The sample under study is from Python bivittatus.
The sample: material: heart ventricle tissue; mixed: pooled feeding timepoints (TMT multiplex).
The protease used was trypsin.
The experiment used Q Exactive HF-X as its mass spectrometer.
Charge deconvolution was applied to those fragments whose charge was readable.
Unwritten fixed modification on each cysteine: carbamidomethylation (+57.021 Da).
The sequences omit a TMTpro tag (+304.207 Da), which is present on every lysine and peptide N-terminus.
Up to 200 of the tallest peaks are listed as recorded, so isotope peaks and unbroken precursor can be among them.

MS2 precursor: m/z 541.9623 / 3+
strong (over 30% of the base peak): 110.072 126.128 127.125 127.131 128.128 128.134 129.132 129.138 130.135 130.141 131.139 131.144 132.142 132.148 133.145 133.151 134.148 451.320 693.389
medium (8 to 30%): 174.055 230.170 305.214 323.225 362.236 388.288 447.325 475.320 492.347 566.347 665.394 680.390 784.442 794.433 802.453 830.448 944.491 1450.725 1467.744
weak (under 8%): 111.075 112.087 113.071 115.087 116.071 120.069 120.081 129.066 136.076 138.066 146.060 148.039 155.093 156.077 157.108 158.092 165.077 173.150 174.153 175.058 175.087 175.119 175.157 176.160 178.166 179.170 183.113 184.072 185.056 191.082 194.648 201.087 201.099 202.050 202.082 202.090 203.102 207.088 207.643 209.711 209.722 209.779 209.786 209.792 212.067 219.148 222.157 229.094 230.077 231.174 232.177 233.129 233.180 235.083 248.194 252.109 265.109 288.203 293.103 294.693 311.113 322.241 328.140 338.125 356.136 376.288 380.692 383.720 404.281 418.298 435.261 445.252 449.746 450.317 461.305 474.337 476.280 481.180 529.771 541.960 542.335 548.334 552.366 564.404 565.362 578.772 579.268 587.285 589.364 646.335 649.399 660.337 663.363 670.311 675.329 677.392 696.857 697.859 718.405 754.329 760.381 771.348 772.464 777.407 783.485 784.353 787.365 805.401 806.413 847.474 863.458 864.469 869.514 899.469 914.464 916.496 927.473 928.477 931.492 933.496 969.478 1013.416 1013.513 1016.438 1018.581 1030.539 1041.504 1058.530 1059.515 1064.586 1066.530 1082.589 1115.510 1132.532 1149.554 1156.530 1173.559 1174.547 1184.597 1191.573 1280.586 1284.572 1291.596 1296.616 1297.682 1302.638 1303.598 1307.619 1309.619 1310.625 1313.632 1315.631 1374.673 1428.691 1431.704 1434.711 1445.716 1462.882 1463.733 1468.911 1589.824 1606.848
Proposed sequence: LFCTMTDK, 90%
Mods: only the fixed ones | Formula: C59[13C]14H120N12[15N]4O20S2 | Intensity explained: 60% | Backbone bonds with an ion: 5 of 7 | Taxon: Python bivittatus | Measured neutral mass: 1622.865 Da
Peak identities: 451.320 [y1], 566.347 [y2], 899.469 [y5], 1059.515 [y6], 418.298 [b1], 565.362 [b2], 1058.530 [b6], 1173.559 [b7], 548.334 [y2-H2O], 1041.504 [y6-H2O], 1030.539 [a6], 541.960 [precursor^3], 120.081 [immonium F], 305.214 [intact tag], 126.128 [reporter ion], 127.125 [reporter ion], 127.131 [reporter ion], 128.128 [reporter ion], 128.134 [reporter ion], 129.132 [reporter ion], 129.138 [reporter ion], 130.135 [reporter ion], 130.141 [reporter ion], 131.139 [reporter ion], 131.144 [reporter ion], 132.142 [reporter ion], 132.148 [reporter ion], 133.145 [reporter ion], 133.151 [reporter ion], 134.148 [reporter ion]